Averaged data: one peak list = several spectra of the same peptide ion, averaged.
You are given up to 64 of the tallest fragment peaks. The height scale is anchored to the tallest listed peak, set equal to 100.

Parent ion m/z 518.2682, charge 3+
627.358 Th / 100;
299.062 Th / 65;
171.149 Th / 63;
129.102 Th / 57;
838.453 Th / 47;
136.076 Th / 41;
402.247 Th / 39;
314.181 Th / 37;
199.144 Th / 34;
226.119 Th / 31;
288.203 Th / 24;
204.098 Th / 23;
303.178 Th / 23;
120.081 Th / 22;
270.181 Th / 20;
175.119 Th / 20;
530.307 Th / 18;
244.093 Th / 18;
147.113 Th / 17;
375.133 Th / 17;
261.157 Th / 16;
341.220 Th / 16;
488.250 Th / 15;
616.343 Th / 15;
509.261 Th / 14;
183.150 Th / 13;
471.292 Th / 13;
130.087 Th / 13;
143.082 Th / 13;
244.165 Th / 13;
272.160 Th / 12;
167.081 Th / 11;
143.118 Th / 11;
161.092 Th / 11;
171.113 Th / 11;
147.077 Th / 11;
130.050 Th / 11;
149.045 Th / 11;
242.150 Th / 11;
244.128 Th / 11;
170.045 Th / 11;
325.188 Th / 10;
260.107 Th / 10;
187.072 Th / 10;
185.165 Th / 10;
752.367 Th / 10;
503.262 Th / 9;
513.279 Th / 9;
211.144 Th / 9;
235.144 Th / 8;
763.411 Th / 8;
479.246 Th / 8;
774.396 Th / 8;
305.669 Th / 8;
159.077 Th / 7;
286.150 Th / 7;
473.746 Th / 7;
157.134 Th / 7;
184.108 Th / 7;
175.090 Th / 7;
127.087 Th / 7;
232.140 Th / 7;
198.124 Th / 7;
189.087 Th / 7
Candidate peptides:
* VVAAMQDPNPQVAGR [99%]
Mods: none | Calculated monoisotopic mass: 1551.7828 Da | Explained intensity: 42% | Bond coverage: 10 of 14 | Order not shown by the fragments: M5-D7, P8-N9
Ions assigned: 627.358: y(6), 171.149: a(2), 838.453: y(8), 402.247: y(4), 314.181: y(6)(2+), 199.144: b(2), 303.178: y(3), 270.181: b(3), 175.119: y(1), 530.307: y(5), 375.133: internal-MQD, 341.220: b(4), 242.150: internal-VAA, 325.188: internal-PQV, 513.279: y(5)-17, 305.669: y(6)-17(2+), 286.150: y(3)-17, 232.140: y(2)

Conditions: Sample origin: Escherichia coli. The data were collected using HCD fragmentation.